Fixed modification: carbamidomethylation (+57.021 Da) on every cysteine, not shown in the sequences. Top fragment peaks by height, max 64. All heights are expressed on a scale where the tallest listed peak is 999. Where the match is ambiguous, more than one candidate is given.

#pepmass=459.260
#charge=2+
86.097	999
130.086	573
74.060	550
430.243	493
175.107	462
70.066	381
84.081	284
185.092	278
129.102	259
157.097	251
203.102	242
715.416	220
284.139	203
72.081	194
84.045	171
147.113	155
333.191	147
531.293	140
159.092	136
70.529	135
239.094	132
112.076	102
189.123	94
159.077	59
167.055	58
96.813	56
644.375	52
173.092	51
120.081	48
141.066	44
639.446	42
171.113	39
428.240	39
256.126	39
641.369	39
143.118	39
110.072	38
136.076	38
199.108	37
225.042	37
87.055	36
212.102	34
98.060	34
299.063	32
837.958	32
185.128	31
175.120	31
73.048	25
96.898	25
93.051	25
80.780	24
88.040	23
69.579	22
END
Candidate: TTALTPWK (0.99)
Elemental formula: C43H68N10O12; Share of listed intensity explained: 75%; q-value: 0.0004; Source protein: Isoform 4 of Neurotrimin (NTM, Q9P121-4); Organism: Homo sapiens; Neutral mass: 916.505 Da
Assigned peaks:
- immonium L/I, 86.097
- y_1-NH3, 130.086
- a_1, 74.060
- y_3, 430.243
- a_2, 175.107
- immonium P, 70.066
- immonium K-NH3, 84.081
- b_2-H2O, 185.092
- y_1-H2O, 129.102
- b_2, 203.102
- y_6, 715.416
- int. PW, 284.139
- y_1, 147.113
- y_2, 333.191
- y_4, 531.293
- immonium W, 159.092
- y_5, 644.375
- int. TA, 173.092
- int. TP-CO, 171.113
- b_3-H2O, 256.126
- int. TP, 199.108
- int. AL, 185.128

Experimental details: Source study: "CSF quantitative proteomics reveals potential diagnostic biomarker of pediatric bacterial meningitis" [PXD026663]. The sample was sourced from Homo sapiens. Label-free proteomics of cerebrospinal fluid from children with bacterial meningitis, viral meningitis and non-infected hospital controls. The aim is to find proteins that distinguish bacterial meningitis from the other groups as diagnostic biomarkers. Cleaved with trypsin. Data acquired on Q Exactive. Multiply charged fragments may be listed at their singly charged m/z, since the data were charge-deconvoluted.